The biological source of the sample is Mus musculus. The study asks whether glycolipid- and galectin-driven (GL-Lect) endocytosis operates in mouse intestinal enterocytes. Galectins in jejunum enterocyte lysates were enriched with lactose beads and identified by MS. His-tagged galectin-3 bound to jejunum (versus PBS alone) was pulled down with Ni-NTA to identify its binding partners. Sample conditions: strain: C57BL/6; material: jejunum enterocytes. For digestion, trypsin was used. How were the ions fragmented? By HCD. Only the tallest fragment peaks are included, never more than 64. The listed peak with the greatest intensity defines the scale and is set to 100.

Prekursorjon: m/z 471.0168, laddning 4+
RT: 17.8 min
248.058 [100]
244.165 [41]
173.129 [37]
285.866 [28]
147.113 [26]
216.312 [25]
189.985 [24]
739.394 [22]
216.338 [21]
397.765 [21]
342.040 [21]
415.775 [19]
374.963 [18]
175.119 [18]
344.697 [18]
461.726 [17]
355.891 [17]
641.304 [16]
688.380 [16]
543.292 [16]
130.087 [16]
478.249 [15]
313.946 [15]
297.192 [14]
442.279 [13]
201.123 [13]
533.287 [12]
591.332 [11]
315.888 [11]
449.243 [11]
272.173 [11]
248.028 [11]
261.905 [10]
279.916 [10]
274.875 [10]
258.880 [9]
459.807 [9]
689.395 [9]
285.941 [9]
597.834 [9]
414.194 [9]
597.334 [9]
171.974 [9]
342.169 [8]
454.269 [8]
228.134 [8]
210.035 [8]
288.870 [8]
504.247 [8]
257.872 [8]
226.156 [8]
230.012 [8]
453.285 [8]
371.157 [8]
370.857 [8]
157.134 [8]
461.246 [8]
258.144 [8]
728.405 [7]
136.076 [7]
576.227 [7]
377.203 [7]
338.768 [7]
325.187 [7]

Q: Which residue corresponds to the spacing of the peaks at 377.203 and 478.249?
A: The residue matching the gap of 101.046 is threonine (T), residue mass 101.048.

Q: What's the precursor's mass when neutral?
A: Evaluating 4 × (m/z − 1.00728) gives 1880.038 Da.

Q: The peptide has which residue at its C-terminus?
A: K, lysine.

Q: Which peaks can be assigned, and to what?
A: y1+ 147.113, y3+ 377.203, y4+ 478.249, y5+ 591.332, y6+ 688.380, y6++ 344.697, b4+ 543.292, b7++ 449.243, b9++ 533.287, b10++ 597.334, y1-NH3+ 130.087, y2-H2O+ 258.144, b10++ 13C 597.834

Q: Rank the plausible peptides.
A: REKEPEKPAKPLTTEK
Confidence in the match: near certain, 99%

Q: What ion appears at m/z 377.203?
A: The ion observed at m/z 377.203 is y3+. It represents the last 3 residues (TEK), charge 1+.

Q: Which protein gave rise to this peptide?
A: Stromal membrane-associated protein 1 (Smap1, Q91VZ6), residues 150 to 165.

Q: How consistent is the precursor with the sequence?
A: The calculated value is m/z 471.0165, and the resulting error is +0.7 ppm.

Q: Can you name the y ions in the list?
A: y1, y3, y4, y5 and y6.